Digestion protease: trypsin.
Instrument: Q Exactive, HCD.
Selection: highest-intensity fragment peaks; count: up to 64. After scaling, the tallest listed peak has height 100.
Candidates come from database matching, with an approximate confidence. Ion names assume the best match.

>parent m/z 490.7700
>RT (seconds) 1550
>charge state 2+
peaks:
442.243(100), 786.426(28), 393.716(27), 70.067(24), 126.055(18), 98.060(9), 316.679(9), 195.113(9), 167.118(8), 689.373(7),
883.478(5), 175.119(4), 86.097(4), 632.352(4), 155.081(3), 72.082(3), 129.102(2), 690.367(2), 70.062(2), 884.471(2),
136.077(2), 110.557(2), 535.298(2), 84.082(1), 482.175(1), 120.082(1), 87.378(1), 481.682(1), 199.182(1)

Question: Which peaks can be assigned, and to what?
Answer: [(70.067, "P immonium"), (72.082, "V immonium"), (120.082, "F immonium"), (155.081, "internal PG"), (167.118, "a2"), (175.119, "y1"), (195.113, "b2"), (316.679, "y6++"), (393.716, "y8++"), (442.243, "y9++"), (535.298, "y5"), (632.352, "y6"), (689.373, "y7"), (786.426, "y8"), (883.478, "y9")]

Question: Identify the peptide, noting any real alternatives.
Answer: {"PPPGPGFGVR": 0.99}

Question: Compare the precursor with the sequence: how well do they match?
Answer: With a calculated m/z of 490.7693, the error comes to +1.5 ppm.

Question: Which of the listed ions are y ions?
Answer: y1, y5, y6, y7, y8 and y9.

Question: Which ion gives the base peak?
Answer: m/z 442.243 is labelled y9++, which refers to the last 9 residues (PPGPGFGVR), charge 2+.

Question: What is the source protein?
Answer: NADH dehydrogenase [ubiquinone] flavoprotein 2, mitochondrial (PSYICH_LOCUS7637, A0A9P0CSK2), residues 231 to 240.